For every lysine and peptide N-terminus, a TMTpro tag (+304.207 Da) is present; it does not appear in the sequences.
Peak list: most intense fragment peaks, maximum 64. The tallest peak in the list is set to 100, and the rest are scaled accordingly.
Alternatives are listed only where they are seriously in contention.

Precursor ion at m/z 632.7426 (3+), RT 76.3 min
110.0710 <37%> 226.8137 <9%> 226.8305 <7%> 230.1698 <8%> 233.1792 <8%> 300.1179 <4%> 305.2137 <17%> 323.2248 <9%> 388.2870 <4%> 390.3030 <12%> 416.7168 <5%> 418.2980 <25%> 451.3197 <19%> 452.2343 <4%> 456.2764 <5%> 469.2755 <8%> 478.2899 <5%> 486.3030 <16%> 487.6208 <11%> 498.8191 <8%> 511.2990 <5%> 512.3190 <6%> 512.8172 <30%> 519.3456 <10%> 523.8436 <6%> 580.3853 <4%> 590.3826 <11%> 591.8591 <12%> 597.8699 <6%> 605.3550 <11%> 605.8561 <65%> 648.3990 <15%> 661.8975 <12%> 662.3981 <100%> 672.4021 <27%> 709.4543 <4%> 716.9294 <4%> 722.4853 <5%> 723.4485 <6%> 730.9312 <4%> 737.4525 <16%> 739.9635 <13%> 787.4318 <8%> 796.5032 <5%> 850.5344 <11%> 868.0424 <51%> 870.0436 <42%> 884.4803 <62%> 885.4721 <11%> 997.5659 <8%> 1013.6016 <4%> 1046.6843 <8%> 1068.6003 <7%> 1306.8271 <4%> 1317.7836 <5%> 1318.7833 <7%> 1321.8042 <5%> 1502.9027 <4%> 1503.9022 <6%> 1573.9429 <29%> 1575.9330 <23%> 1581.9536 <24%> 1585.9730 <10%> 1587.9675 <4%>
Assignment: ITAFIYKK [0.99]
Elemental formula: C73[13C]21H153N13[15N]6O20; Theoretical neutral mass: 1895.2066 Da; Mass error: -0.3 ppm; Explained intensity: 18%; Cleavages seen: 7 of 7; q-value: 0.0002; Neutral mass: 1895.206 Da; Residues the ladder does not order: none
Peak annotations:
y1	451.32
y3	1046.68
y3(2+)	523.84
y4(2+)	580.39
y5	1306.83
y7(2+)	739.96
b1	418.30
b2	519.35
b3	590.38
b4	737.45
b5	850.53
b6	1013.60
b7(2+)	723.45
a1	390.30
a4	709.45
intact tag	305.21

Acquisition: Proteins were proteolysed with trypsin. The peptides were measured on Orbitrap Fusion Lumos.